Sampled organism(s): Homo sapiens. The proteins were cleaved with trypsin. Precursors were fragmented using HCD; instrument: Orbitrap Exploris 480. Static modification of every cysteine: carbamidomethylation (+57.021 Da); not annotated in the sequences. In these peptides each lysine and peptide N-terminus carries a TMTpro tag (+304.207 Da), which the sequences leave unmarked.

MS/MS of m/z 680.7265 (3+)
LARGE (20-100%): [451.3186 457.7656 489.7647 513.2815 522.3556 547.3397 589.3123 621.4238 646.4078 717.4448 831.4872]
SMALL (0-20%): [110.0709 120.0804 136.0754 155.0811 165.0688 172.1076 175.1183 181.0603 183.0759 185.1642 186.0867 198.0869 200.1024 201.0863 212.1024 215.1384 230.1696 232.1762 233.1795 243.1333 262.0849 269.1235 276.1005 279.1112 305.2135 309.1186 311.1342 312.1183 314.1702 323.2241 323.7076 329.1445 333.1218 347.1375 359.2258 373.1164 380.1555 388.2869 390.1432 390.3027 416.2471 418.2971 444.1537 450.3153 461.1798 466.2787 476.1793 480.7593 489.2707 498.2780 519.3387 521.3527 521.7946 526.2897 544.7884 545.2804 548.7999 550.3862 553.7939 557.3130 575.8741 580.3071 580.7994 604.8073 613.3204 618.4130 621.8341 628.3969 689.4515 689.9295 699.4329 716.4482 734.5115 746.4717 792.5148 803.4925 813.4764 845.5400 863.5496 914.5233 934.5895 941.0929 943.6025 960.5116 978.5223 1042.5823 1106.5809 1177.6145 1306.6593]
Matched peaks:
| m/z | ion |
|---|---|
| 451.3186 | y1 |
| 522.3556 | y2 |
| 621.4238 | y3 |
| 734.5115 | y4 |
| 863.5496 | y5 |
| 934.5895 | y6 |
| 418.2971 | b1 |
| 547.3397 | b2 |
| 646.4078 | b3 |
| 717.4448 | b4 |
| 831.4872 | b5 |
| 978.5223 | b6 |
| 1106.5809 | b7 |
| 1177.6145 | b8 |
| 1306.6593 | b9 |
| 845.5400 | y5-H2O |
| 628.3969 | b3-H2O |
| 699.4329 | b4-H2O |
| 813.4764 | b5-H2O |
| 914.5233 | b6-CH4SO |
| 960.5116 | b6-H2O |
| 1042.5823 | b7-CH4SO |
| 390.3027 | a1 |
| 618.4130 | a3 |
| 689.4515 | a4 |
| 803.4925 | a5 |
| 172.1076 | int QA-CO |
| 183.0759 | int AE-H2O |
| 186.0867 | int AN |
| 200.1024 | int QA |
| 201.0863 | int AE |
| 215.1384 | int EL-CO |
| 243.1333 | int EL |
| 262.0849 | int NM(+15.99) |
| 276.1005 | int M(+15.99)Q |
| 311.1342 | int QAE-H2O |
| 314.1702 | int AEL |
| 329.1445 | int QAE |
| 333.1218 | int ANM(+15.99) |
| 347.1375 | int M(+15.99)QA |
| 390.1432 | int NM(+15.99)Q |
| 461.1798 | int ANM(+15.99)Q |
| 476.1793 | int M(+15.99)QAE |
| 305.2135 | tag ion |
Rank 1: LEVANM(+15.99)QAELVAK, high
Molecular formula: C77[13C]14H156N18[15N]4O27S
Monoisotopic mass: 2039.1582 Da
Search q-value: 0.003
From protein: Apolipoprotein B-100 (APOB, P04114)
Species: Homo sapiens